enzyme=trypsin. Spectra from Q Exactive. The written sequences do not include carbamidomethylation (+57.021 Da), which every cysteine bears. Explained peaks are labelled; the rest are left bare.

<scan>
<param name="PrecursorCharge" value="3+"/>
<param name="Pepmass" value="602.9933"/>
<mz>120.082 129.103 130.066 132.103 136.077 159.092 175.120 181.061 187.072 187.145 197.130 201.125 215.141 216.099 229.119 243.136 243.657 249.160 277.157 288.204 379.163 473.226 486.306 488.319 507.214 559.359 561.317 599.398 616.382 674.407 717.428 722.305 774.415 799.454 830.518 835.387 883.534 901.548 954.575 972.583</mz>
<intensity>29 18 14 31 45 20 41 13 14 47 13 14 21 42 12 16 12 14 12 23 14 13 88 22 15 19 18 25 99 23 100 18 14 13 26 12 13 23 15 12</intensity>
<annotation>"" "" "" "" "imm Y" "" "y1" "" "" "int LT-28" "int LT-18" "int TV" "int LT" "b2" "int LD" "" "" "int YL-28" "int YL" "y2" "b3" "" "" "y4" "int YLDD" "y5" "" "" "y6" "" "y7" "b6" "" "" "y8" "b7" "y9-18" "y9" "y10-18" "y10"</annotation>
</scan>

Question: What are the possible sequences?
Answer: SQYLDDIAALTGATVIR - high

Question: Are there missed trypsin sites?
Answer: None were missed.